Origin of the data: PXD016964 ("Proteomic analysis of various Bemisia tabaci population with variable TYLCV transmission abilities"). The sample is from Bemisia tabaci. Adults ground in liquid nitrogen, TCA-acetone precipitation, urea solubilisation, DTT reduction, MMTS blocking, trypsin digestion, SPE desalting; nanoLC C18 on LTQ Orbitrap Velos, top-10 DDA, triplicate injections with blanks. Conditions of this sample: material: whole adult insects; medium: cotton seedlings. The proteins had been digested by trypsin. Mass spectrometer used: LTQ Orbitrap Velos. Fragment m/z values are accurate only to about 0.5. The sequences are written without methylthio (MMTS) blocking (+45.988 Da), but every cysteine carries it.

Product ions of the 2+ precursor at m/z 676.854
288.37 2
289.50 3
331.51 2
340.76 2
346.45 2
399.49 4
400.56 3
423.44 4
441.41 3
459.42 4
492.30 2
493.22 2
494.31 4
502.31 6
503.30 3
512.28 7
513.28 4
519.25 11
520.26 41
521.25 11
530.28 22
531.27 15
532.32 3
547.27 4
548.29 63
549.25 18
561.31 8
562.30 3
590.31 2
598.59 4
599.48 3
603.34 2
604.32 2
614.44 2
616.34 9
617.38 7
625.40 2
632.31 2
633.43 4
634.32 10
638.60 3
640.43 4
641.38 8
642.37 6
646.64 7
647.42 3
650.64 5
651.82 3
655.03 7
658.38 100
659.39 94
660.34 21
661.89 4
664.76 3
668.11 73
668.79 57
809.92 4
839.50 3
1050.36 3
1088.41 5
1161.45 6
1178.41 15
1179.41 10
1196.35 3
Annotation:
- 520.26: b4+
- 634.32: b5+
- 1050.36: b9+
- 1178.41: b10+
- 502.31: b4-H2O+
- 616.34: b5-H2O+
- 1161.45: b10-NH3+
- 492.30: a4+
- 668.11: prec-H2O++
- 668.79: prec-NH3++
- 521.25: b4+ isotope
- 1179.41: b10+ isotope
Leading candidate: RLSYNTNSNKR
ID confidence: probable, 95%
Modified residues: none | Formula: C55H93N21O19 | Monoisotopic mass: 1351.6957 Da | Explained intensity: 32% | Backbone bonds with an ion: 4 of 10 | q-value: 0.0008 | Protein match: Large ribosomal subunit protein eL34 (BEMITA_LOCUS11345, A0A9P0AHC0) | Protein positions: 10-20 | Protein's organism: Bemisia tabaci | Neutral mass: 1351.693 Da | Order not fixed by the main ion series: R1-Y4, T6-N9